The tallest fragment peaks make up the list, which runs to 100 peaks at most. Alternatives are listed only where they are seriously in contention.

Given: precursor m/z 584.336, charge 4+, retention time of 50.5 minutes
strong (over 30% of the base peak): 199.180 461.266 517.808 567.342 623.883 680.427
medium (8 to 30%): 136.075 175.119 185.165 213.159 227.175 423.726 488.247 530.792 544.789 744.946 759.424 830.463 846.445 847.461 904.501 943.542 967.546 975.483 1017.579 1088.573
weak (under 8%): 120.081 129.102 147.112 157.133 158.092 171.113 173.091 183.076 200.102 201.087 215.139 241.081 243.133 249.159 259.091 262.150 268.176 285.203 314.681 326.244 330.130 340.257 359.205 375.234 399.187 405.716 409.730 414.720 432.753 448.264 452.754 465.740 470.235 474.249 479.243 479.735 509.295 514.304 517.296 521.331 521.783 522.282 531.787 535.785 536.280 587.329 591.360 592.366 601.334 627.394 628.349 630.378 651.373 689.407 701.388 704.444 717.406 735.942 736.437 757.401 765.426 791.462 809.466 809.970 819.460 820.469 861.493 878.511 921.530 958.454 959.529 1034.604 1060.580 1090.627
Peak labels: 567.342 (y(10)++), 623.883 (y(11)++), 517.808 (y(9)++), 461.266 (y(8)++), 680.427 (y(12)++), 199.180 (IL-CO internal), 227.175 (IL internal), 975.483 (b(8)+), 185.165 (LV-CO internal), 488.247 (b(8)++), 744.946 (y(13)++), 175.119 (y(1)+), 904.501 (y(8)-NH3+), 544.789 (b(9)++), 136.075 (Y immonium), 846.445 (b(7)+), 213.159 (LV internal), 1017.579 (y(9)-NH3+), 1088.573 (b(9)+), 423.726 (b(7)++), 628.349 (b(5)-H2O+), 627.394 (y(5)-NH3+), 717.406 (b(6)+), 432.753 (y(7)++), 509.295 (y(9)-NH3++), 201.087 (AE internal), 215.139 (EI-CO internal), 479.735 (b(8)-NH3++), 375.234 (y(3)+), 183.076 (AE-H2O internal), 535.785 (b(9)-H2O++), 479.243 (b(8)-H2O++), 536.280 (b(9)-NH3++), 601.334 (b(10)++), 414.720 (b(7)-H2O++), 958.454 (b(8)-NH3+), 259.091 (EE internal), 809.970 (y(14)++ iso1), 173.091 (TA internal), 1034.604 (y(9)+), 514.304 (y(4)-NH3+), 736.437 (y(13)-NH3++), 809.466 (y(14)++), 452.754 (y(8)-NH3++), 285.203 (b(2)+), 262.150 (y(2)+), 171.113 (LG internal), 921.530 (y(8)+), 689.407 (a(6)+), 735.942 (y(13)-H2O++), 314.681 (b(5)-H2O++), 158.092 (y(1)-NH3+), 1060.580 (a(9)+), 448.264 (b(3)+), 268.176 (b(2)-NH3+), 399.187 (PTAE internal), 241.081 (EE-H2O internal), 326.244 (ILV internal), 330.130 (AEE internal), 359.205 (b(6)++), 243.133 (EI internal)
Possible peptides: {"KRYPTAEEILVLGGYLRLSR": "confident, 99%"}
Elemental formula: C106H176N30O29
Calculated monoisotopic mass: 2333.3219 Da
Organism: Homo sapiens
Precursor neutral mass: 2333.315 Da
Residues whose order the peaks leave open: K1-R2, P4-A6, G14-R17

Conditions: Sample origin: Homo sapiens. Proteins were cut into peptides with trypsin. Fragmentation by HCD.